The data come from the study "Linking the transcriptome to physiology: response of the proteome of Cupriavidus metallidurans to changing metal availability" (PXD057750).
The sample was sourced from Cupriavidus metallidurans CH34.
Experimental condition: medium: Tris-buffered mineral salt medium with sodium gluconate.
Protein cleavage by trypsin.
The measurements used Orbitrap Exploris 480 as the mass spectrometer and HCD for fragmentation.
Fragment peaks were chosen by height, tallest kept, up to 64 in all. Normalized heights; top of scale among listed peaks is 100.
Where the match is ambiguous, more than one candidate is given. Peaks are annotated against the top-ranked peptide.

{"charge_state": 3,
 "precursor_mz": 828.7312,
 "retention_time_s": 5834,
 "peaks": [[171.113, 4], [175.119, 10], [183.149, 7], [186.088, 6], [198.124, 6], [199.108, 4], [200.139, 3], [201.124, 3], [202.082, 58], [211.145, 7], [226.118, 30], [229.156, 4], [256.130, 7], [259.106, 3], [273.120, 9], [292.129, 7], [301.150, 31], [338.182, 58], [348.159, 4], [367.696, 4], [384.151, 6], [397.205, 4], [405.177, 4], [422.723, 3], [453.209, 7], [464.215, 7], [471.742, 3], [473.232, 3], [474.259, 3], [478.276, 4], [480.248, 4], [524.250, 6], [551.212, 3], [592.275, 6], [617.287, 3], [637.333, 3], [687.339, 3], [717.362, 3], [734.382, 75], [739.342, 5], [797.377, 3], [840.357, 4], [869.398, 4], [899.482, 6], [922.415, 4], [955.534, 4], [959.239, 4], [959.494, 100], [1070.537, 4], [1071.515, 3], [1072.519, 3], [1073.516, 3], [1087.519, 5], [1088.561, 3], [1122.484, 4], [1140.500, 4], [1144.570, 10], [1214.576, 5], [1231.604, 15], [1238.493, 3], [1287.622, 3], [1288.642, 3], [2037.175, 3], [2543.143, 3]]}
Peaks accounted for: 175.119: y1 +R, 338.182: y2 +Y, 453.209: y3 +D, 524.250: y4 +A, 637.333: y5 +L, 734.382: y6 +P, 367.696: y6++, 959.494: y8 +PQ, 480.248: y8++, 1144.570: y10 +GQ, 1231.604: y11 +S, 202.082: b2 +SN, 301.150: b3 +V, 464.215: b4 +Y, 592.275: b5 +Q, 739.342: b6 +F, 1140.500: b10, 717.362: y6-NH3, 422.723: y7-H2O++, 471.742: y8-NH3++, 1070.537: y9-NH3, 1214.576: y11-NH3, 1122.484: b10-H2O, 183.149: int PL-CO, 186.088: int AN, 198.124: int QP-CO, 201.124: int SL, 211.145: int PL, 226.118: int QP, 273.120: int ANS, 292.129: int YQ, 405.177: int QFE
Potential peptides:
1) SNVYQFEANSLSGQPQPLADYR (0.99)
PTMs: none; Molecular formula: C109H162N30O37; Monoisotopic mass: 2483.1717 Da; Matched intensity: 81%; Cleavages seen: 15 of 21; Protein: Glutathione peroxidase (gpo, Q1LJ69); Position in protein: 2-23; Measured neutral mass: 2483.172 Da; Order not shown by the fragments: S1-N2, E7-S10, G13-Q14, P15-Q16